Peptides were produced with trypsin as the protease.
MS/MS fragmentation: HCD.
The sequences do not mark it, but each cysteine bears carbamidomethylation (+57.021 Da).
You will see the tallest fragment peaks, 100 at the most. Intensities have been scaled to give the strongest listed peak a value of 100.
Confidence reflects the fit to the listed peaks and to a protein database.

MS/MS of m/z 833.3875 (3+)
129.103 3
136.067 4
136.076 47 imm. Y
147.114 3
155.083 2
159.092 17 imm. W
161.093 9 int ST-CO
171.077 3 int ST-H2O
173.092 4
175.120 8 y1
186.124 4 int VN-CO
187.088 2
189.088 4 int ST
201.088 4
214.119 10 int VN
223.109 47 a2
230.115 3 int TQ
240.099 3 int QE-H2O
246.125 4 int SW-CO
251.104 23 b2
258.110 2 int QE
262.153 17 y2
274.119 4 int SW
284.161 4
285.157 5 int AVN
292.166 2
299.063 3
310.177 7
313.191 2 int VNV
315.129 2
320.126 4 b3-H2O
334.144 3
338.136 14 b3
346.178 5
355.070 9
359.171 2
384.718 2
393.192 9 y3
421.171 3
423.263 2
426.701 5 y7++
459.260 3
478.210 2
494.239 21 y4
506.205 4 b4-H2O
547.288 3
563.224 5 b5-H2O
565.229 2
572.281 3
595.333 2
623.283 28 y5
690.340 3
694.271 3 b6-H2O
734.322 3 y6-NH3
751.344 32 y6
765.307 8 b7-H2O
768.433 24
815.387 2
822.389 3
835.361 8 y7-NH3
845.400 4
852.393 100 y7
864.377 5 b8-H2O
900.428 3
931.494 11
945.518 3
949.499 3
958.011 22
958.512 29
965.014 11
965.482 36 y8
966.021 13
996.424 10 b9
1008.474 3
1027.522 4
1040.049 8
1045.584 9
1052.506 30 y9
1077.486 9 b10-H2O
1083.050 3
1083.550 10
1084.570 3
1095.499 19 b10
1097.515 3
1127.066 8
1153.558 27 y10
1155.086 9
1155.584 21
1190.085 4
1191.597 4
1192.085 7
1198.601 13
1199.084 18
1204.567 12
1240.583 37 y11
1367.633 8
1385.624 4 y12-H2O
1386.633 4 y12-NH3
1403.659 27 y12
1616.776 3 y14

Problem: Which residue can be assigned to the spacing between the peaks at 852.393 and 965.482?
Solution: It works out to 113.089, which fits leucine or isoleucine (L/I) (residue mass 113.084).

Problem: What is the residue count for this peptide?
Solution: The peptide has 22 residues.

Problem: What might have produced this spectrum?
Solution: SYSWGMAVNVYSTSITQETMSR
Confidence: 99%

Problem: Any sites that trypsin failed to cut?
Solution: None present.

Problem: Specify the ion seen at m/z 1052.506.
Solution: m/z 1052.506 is y9: the last 9 residues (SITQETMSR), charge 1+.

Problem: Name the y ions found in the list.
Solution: y1, y2, y3, y4, y5, y6, y7, y8, y9, y10, y11, y12 and y14.